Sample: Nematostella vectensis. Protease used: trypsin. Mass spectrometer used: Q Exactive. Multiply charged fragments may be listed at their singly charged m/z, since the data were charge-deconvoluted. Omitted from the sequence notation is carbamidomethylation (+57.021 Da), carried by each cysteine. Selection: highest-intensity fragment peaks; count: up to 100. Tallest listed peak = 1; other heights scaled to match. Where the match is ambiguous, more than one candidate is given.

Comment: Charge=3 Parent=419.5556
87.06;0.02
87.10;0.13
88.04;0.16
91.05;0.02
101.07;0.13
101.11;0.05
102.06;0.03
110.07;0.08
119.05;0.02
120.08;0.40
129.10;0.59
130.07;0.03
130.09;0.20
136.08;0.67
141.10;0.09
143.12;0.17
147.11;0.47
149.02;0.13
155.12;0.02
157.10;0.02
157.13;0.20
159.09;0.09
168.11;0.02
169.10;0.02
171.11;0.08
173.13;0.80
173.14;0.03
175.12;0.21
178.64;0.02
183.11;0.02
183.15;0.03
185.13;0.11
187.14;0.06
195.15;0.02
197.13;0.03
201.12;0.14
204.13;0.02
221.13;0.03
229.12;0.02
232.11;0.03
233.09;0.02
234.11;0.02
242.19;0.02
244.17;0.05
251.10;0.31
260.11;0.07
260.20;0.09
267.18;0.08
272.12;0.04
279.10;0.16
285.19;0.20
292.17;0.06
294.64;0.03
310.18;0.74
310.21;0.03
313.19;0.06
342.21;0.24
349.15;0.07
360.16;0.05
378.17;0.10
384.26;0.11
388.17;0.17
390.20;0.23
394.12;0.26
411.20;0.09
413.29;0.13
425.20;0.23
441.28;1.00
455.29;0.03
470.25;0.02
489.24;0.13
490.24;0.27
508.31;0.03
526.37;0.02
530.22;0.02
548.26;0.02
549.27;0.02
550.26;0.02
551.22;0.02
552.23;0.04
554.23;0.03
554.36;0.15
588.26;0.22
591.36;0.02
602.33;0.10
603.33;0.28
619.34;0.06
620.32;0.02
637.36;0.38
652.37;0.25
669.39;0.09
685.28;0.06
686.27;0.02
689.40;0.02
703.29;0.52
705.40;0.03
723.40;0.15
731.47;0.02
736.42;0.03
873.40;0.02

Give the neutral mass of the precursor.
Taking the proton mass 1.00728 off the m/z and then multiplying by 3 gives 1255.645 Da.

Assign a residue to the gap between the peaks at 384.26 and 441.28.
Here the gap is 57.02, a match for glycine (G) with its residue mass of 57.02.

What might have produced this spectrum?
KGVVGLDYDYK
Certainty: 0.99
Could also be: none close

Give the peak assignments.
441.28: b(5), 310.18: y(2), 136.08: immonium Y, 129.10: y(1)-H2O, 703.29: y(5), 147.11: y(1), 394.12: internal-DYD, 652.37: b(7)-NH3, 425.20: y(3), 588.26: y(4), 130.09: y(1)-NH3, 285.19: b(3), 88.04: immonium D, 554.36: b(6), 413.29: a(5), 384.26: b(4), 669.39: b(7), 267.18: b(3)-H2O, 292.17: y(2)-H2O, 685.28: y(5)-H2O, 313.19: internal-GVVG, 101.11: a(1), 294.64: y(4) 2+, 168.11: b(2)-H2O, 169.10: b(2)-NH3, 686.27: y(5)-NH3, 526.37: a(6), 873.40: y(7)